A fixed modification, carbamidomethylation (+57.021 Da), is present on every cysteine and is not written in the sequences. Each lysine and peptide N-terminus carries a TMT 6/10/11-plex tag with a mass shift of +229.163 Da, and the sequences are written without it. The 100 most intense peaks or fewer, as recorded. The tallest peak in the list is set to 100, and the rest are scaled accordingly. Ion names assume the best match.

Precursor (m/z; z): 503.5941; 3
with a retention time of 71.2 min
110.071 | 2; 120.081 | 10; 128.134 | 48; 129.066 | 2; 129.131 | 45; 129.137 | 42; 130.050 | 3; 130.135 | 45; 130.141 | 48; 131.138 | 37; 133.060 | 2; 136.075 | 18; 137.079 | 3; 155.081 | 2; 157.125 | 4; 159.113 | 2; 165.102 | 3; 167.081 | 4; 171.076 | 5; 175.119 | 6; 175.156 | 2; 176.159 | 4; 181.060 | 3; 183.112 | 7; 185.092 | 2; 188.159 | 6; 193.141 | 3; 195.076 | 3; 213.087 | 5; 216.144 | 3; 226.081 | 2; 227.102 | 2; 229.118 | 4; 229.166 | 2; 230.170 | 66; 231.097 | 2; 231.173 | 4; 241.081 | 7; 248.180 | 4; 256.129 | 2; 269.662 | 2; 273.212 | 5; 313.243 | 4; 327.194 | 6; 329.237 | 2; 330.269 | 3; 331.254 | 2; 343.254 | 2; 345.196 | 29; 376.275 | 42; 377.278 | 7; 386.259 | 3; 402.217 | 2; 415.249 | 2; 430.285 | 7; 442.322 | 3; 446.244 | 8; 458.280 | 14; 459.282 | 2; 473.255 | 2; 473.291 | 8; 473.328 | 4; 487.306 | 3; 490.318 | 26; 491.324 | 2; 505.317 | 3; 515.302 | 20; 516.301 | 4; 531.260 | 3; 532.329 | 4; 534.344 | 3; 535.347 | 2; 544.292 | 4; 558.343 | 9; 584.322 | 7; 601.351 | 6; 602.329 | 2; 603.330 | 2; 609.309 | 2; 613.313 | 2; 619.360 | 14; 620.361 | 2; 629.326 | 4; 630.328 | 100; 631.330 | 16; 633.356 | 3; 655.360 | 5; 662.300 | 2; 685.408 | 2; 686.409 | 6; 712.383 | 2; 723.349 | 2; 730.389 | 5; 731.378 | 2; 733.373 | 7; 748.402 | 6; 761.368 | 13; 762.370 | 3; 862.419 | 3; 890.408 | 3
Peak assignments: [(376.275, "y1 +K"), (490.318, "y2 +N"), (619.360, "y3 +E"), (748.402, "y4 +E"), (345.196, "b1 +D"), (458.280, "b2 +L"), (515.302, "b3 +G"), (630.328, "b4 +N[+0.9840]"), (761.368, "b5 +M"), (890.408, "b6 +E"), (473.291, "y2-NH3"), (601.351, "y3-H2O"), (602.329, "y3-NH3"), (730.389, "y4-H2O"), (731.378, "y4-NH3"), (862.419, "y5-NH3"), (430.285, "a2"), (487.306, "a3"), (733.373, "a5"), (230.170, "whole tag"), (128.134, "tag reporter"), (129.131, "tag reporter"), (129.137, "tag reporter"), (130.135, "tag reporter"), (130.141, "tag reporter"), (131.138, "tag reporter"), (231.173, "whole tag iso1"), (377.278, "y1 iso1"), (459.282, "b2 iso1"), (491.324, "y2 iso1"), (516.301, "b3 iso1"), (603.330, "y3-NH3 iso1"), (620.361, "y3 iso1"), (631.330, "b4 iso1"), (762.370, "b5 iso1")]
Candidates:
1. DLGN[+0.9840]MEENK: 99%
PTMs: deamidation on N4
Elemental formula: C57[13C]8H107N13[15N]2O23S
Calculated monoisotopic mass: 1507.7594 Da
Mass error: +0.7 ppm
Share of listed intensity explained: 73%
Backbone bonds with an ion: 8 of 8
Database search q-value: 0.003
Protein match: CD166 antigen (ALCAM, Q13740)
Species: Homo sapiens
Precursor neutral mass: 1507.760 Da
Residues the ladder does not order: none

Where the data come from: Species: Homo sapiens. Sample conditions: strain: KKU-213; material: biliary tract cancer cells; extract: whole proteome. Protease: trypsin. The instrument in this experiment was Q Exactive.